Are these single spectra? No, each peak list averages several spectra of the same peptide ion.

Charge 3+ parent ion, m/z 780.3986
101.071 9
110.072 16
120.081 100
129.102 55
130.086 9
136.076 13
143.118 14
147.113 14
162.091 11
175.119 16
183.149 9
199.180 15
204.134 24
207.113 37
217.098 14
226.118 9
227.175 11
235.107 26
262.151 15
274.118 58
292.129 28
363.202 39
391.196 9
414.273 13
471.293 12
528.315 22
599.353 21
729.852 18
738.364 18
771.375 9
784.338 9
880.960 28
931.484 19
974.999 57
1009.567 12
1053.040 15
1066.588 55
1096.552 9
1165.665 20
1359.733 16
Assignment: FSGVSTGAC[Carbamidomethyl]IGHVGPEALAGGPIGK - 0.99
PTMs: carbamidomethylation on C9
Molecular formula: C102H163N29O32S
Calculated monoisotopic mass: 2338.1740 Da
Intensity explained: 80%
Protein's organism: Escherichia coli
Labelled peaks:
imm(H)	110.072
imm(F)	120.081
y1-18	129.102
y1-17	130.086
y1	147.113
y2	204.134
a2	207.113
b2-18	217.098
b2	235.107
b3-18	274.118
b3	292.129
a4	363.202
b4	391.196
y4	414.273
y5	471.293
y6	528.315
y7	599.353
y19^2	880.960
y20^2	931.484
y21^2	974.999
y11	1009.567
y23^2	1053.040
y12	1066.588
y24^2	1096.552
y13	1165.665
y15	1359.733

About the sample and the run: Origin (species): Escherichia coli. MS/MS fragmentation: HCD.